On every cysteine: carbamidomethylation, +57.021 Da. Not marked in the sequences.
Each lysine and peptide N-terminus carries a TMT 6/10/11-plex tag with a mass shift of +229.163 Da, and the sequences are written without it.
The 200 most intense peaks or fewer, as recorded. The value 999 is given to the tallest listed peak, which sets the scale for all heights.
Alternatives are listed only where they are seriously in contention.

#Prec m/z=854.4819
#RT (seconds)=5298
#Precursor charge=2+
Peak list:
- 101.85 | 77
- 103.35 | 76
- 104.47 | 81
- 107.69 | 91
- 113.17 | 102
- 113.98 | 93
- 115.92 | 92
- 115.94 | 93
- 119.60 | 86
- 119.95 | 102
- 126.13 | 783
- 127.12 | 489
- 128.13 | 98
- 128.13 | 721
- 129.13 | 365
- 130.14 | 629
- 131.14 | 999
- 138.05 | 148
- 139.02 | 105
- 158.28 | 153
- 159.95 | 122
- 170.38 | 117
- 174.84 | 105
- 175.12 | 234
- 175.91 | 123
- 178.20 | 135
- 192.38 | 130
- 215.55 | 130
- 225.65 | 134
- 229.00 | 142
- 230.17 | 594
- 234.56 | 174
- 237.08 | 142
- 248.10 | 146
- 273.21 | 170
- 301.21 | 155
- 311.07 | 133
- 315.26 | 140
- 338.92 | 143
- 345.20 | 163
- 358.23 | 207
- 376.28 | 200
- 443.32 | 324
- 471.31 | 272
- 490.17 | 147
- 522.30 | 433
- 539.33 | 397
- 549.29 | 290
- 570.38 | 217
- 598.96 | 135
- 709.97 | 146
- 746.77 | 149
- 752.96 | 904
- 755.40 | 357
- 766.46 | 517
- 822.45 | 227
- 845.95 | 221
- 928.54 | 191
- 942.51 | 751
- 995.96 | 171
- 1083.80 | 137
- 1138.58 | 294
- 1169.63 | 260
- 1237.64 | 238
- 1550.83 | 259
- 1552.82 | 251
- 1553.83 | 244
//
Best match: AGIVQEDVQPPGLR, probability 99%
Theoretical neutral mass: 1706.9518 Da
Intensity explained: 55%
Cleavages seen: 7 of 13
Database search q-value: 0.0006
Fragment ions: 126.13 tag reporter, 127.12 tag reporter, 128.13 tag reporter, 128.13 tag reporter, 129.13 tag reporter, 130.14 tag reporter, 131.14 tag reporter, 175.12 y1, 230.17 intact tag, 273.21 a1, 301.21 b1, 358.23 b2, 443.32 a3, 471.31 b3, 522.30 y5-NH3, 539.33 y5, 570.38 b4, 766.46 y7, 942.51 b7, 1138.58 y10, 1169.63 b9, 1237.64 y11

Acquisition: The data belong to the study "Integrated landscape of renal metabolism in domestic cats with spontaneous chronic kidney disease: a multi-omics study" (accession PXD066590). Species of origin: Felis catus. Recorded for this sample: material: kidney cortex. Digestion was done with trypsin. These spectra were measured on Orbitrap Fusion Lumos.